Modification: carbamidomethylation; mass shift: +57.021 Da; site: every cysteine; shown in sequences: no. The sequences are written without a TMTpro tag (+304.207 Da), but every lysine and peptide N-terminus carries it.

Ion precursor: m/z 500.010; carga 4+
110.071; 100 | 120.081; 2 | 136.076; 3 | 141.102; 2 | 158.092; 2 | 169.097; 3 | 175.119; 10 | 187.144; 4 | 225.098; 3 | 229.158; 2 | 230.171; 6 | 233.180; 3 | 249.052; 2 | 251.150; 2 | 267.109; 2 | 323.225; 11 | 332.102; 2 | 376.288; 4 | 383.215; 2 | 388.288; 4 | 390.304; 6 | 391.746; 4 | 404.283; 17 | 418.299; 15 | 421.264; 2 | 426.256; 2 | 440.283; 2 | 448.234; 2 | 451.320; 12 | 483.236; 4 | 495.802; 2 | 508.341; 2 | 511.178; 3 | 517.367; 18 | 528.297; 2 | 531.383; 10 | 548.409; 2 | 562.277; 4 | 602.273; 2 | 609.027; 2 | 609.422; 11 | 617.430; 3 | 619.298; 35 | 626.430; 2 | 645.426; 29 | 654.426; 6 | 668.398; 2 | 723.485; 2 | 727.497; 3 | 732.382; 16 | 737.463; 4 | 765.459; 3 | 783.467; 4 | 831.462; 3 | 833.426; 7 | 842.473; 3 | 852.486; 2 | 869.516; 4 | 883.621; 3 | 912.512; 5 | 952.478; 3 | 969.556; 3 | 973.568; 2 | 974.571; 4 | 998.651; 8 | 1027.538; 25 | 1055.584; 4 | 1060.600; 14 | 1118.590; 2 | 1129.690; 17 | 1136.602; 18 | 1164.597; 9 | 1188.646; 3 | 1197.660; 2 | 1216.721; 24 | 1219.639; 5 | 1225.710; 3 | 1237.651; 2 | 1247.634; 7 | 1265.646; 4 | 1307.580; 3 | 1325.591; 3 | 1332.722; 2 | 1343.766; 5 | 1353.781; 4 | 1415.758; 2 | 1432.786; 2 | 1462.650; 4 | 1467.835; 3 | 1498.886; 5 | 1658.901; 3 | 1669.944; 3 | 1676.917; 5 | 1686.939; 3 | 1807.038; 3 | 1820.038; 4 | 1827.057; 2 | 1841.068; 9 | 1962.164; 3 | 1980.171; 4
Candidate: VLHEEDHTLGNCLR
How sure: almost certain
Chemical formula: C78[13C]7H138N24[15N]2O27S; Bonds covered: 12 of 13; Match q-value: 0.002; Organism: Rattus norvegicus; Precursor neutral mass: 1996.011 Da; Stretches of unproven order: C12-L13
Peak annotations: 110.071 -> imm(H) | 158.092 -> y1-NH3 | 175.119 -> y1 | 251.150 -> int LH | 267.109 -> int HE | 332.102 -> int GNC | 376.288 -> a1 | 404.283 -> b1 | 448.234 -> y3 | 511.178 -> int HEED | 517.367 -> b2 | 562.277 -> y4 | 602.273 -> y5-NH3 | 619.298 -> y5 | 626.430 -> a3 | 654.426 -> b3 | 732.382 -> y6 | 765.459 -> b4-H2O | 783.467 -> b4 | 833.426 -> y7 | 912.512 -> b5 | 952.478 -> y8-H2O | 1027.538 -> b6 | 1136.602 -> a7 | 1164.597 -> b7 | 1237.651 -> a8 | 1247.634 -> b8-H2O | 1265.646 -> b8 | 1325.591 -> y11-H2O | 1462.650 -> y12-H2O

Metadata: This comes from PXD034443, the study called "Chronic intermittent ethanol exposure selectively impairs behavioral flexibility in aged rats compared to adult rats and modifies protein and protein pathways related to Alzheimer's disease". Sampled organism(s): Rattus norvegicus. Conditions of this sample: material: hippocampus; time: young adult (8 weeks old at start); tmt mix: ethanol gavage and water gavage rats; fraction: 16. The proteins were cleaved with trypsin. Acquisition instrument: Q Exactive HF.